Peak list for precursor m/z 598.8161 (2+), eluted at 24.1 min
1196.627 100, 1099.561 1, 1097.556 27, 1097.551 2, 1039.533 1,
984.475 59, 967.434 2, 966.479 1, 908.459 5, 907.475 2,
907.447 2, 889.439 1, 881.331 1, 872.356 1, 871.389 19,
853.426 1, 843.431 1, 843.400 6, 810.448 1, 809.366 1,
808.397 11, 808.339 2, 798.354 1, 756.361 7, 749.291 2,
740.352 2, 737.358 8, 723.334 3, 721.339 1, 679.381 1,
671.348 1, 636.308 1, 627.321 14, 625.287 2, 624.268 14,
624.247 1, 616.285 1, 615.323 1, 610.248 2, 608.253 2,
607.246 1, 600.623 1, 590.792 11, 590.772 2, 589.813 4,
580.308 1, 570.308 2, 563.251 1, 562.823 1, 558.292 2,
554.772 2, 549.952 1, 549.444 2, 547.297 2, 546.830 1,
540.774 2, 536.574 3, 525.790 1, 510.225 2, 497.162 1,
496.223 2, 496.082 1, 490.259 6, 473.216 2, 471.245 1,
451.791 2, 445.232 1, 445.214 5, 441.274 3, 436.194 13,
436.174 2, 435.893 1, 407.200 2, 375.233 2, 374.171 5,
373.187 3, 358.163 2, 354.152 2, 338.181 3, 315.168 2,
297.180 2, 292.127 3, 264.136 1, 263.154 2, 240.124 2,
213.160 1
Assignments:
* 375.233 = y3+
* 490.259 = y4+
* 627.321 = y5+
* 756.361 = y6+
* 871.389 = y7+
* 436.194 = y7++
* 984.475 = y8+
* 1097.556 = y9+
* 213.160 = b2+
* 441.274 = b4+
* 570.308 = b5+
* 966.479 = y8-H2O+
* 967.434 = y8-NH3+
* 540.774 = y9-NH3++
* 589.813 = parent-H2O++
* 1196.627 = parent+
* 358.163 = int(IDE)
* 471.245 = int(LIDE)
* 497.162 = int(DEHD)
Ranked matches:
1) VLIDEHDISR, probability 0.99
Modifications: none | Calculated monoisotopic mass: 1195.6197 Da | Error: -1.7 ppm | Share of listed intensity explained: 62% | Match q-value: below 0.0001

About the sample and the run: Derived from Caulobacter vibrioides NA1000. Conditions of this sample: strain: NA1000; medium: PYE. For digestion, trypsin was used. The instrument in this experiment was timsTOF Pro.